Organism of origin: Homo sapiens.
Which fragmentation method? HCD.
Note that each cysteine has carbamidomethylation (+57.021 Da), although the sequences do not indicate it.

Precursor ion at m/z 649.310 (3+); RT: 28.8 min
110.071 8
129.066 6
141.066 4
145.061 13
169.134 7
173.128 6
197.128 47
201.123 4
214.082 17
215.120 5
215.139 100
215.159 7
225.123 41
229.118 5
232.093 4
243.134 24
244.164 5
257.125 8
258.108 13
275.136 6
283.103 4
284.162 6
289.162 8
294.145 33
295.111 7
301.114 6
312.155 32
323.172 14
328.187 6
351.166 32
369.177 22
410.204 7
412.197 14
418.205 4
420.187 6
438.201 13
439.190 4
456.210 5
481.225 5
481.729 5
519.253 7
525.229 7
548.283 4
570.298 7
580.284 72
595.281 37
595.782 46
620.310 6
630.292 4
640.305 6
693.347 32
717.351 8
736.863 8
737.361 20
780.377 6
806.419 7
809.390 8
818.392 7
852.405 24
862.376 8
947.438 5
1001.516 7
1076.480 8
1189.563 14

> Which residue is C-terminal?
Glutamine (Q)

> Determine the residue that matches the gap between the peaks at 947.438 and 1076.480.
The spacing comes out at 129.042. That corresponds to glutamate (E), residue mass 129.043.

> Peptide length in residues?
The peptide is 18 residues long.

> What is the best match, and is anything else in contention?
ELSGSSPVLEETHPAHQQ - almost certain, 99%

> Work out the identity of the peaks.
215.139 (a2), 580.284 (y5), 197.128 (internal PV), 595.782 (y10²⁺+i), 225.123 (b2-H2O), 595.281 (y10²⁺), 693.347 (y12²⁺), 312.155 (b3-H2O), 243.134 (b2), 852.405 (y16²⁺), 369.177 (b4-H2O), 214.082 (internal SGS-H2O), 412.197 (y3), 1189.563 (y10), 145.061 (internal SG), 258.108 (y2-NH3), 717.351 (y6), 257.125 (y2-H2O), 1076.480 (y9), 736.863 (y13²⁺), 110.071 (imm(H)), 169.134 (internal PV-CO), 818.392 (y7), 284.162 (internal SPV), 275.136 (y2), 129.066 (y1-H2O), 173.128 (internal LS-CO), 780.377 (y14²⁺), 947.438 (y8), 456.210 (b5-H2O), 201.123 (internal LS), 232.093 (internal SGS)

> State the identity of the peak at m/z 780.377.
The ion at m/z 780.377 is y14²⁺, corresponding to the last 14 residues (SSPVLEETHPAHQQ), charge 2+.

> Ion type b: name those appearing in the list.
b2.

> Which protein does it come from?
Lysosomal alpha-glucosidase (GAA, P10253), residues 41 to 58.

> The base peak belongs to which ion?
m/z 215.139 is assigned as a2, that is, the first 2 residues (EL), charge 1+, minus CO.